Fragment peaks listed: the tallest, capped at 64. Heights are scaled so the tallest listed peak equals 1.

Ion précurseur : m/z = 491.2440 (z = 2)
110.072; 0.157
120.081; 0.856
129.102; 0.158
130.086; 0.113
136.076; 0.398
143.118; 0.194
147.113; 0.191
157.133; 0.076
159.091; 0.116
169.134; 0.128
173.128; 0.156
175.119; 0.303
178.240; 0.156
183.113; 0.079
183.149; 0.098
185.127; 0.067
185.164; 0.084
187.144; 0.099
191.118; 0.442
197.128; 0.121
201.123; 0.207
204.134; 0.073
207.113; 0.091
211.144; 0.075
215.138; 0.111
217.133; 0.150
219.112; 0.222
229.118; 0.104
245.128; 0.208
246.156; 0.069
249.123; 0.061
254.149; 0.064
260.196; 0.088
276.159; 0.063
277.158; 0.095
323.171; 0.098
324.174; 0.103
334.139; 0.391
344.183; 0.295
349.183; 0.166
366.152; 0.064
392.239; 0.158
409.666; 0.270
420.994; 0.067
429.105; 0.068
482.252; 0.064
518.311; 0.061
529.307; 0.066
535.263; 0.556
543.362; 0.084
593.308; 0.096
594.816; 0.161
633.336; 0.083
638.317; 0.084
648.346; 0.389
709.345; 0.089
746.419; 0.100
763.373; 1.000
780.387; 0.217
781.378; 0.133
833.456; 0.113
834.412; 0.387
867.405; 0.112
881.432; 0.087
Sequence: FADLWSSR 50%; or FADIWSSR 50%
Neutral mass: 980.473 Da
Ion assignments, assuming the first: y1 +R at 175.119, y3 +SS at 349.183, y4 +W at 535.263, y5 +L at 648.346, y6 +D at 763.373, y7 +A at 834.412, b2 +FA at 219.112, b3 +D at 334.139, a2 at 191.118, DL-CO internal at 201.123, DL internal at 229.118, Imm-F at 120.081, Imm-W at 159.091

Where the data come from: The sample derives from Moorella thermoacetica ATCC 39073. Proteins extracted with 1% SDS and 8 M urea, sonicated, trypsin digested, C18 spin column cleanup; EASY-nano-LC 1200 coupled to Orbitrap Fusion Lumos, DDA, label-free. Sample details: strain: ATCC 39073. Cleavage enzyme: trypsin. Note that the data were acquired on Orbitrap Fusion Lumos with HCD fragmentation.